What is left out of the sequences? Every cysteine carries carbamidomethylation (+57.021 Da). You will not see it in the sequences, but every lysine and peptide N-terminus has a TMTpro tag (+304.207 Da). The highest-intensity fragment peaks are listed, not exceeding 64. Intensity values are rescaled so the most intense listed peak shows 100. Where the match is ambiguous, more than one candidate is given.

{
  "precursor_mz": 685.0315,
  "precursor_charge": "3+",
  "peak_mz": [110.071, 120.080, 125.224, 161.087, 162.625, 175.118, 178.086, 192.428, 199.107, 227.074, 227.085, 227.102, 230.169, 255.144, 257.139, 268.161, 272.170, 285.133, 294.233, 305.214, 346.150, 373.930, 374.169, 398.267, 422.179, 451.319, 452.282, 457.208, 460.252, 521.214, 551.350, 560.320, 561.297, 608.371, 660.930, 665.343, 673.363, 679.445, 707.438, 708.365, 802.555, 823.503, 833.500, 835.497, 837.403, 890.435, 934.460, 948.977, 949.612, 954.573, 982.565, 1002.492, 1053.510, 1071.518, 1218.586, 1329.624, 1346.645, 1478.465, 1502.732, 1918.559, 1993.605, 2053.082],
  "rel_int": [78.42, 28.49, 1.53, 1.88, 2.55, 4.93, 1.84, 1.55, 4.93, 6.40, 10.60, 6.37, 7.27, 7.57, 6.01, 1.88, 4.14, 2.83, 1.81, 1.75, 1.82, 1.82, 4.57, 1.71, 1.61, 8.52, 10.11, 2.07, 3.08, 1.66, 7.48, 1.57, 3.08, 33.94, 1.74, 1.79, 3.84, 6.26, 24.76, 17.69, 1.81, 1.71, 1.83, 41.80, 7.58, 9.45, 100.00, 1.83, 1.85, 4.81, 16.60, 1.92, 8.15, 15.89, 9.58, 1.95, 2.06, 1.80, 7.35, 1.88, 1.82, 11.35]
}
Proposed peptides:
  FVGVQFHPEFTSTPR [99%]
Modified residues: only the fixed ones; Share of listed intensity explained: 85%; Cleavage: one end was not made by the enzyme
Peak annotations: 934.460 y8+, 110.071 H immonium, 835.497 b5+, 608.371 b3+, 120.080 F immonium, 707.438 b4+, 708.365 y6+, 982.565 b6+, 1071.518 y9+, 2053.082 precursor+, 452.282 b1+, 1218.586 y10+, 1053.510 y9-H2O+, 837.403 y7+, 255.144 y2-NH3+, 551.350 b2+, 1502.732 y13+, 227.102 internal PE, 679.445 a4+, 257.139 internal FH-CO, 199.107 internal TP, 175.118 y1+, 954.573 a6+, 374.169 internal PEF, 272.170 y2+, 673.363 b9++, 561.297 y5+, 460.252 y4+, 285.133 internal FH, 1346.645 y11+, 1329.624 y11-NH3+, 305.214 intact tag, 560.320 b7++

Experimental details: Enzyme used for proteolysis: trypsin. The instrument used was Orbitrap Exploris 480. Fragments with a clear isotope pattern were recalculated as singly charged ions.